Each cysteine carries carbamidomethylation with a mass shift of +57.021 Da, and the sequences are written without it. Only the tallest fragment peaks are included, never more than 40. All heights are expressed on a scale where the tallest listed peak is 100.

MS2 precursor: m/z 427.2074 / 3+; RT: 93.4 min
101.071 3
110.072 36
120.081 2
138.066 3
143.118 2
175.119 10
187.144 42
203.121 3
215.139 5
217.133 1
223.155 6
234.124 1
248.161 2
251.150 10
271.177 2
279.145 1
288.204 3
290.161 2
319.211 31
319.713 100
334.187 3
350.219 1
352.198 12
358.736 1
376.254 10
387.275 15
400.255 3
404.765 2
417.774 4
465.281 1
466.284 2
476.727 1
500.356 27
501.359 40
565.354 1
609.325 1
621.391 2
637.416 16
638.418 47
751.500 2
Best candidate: MVPPGVHFVHC
Est. probability: 40%
Peak identities:
101.071 3 none
110.072 36 immonium H
120.081 2 immonium F
138.066 3 none
143.118 2 none
175.119 10 none
187.144 42 none
203.121 3 a(2)
215.139 5 none
217.133 1 none
223.155 6 none
234.124 1 none
248.161 2 none
251.150 10 none
271.177 2 none
279.145 1 none
288.204 3 none
290.161 2 none
319.211 31 none
319.713 100 none
334.187 3 none
350.219 1 none
352.198 12 none
358.736 1 none
376.254 10 none
387.275 15 none
400.255 3 none
404.765 2 none
417.774 4 none
465.281 1 none
466.284 2 none
476.727 1 y(8)^2+
500.356 27 none
501.359 40 none
565.354 1 none
609.325 1 none
621.391 2 none
637.416 16 none
638.418 47 none
751.500 2 none

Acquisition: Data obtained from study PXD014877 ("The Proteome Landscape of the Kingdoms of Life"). Automated in-StageTip (PreOmics iST) lysis, reduction and alkylation at 95 °C, trypsin/LysC digestion; eukaryotic peptides fractionated into 8 high-pH reversed-phase fractions; nanoLC on uPAC micropillar columns, label-free DDA on Q Exactive HF-X. Recorded for this sample: organism: Gallus gallus; fraction: high-pH fraction 7. Protein cleavage by trypsin. The spectra were recorded with HCD fragmentation.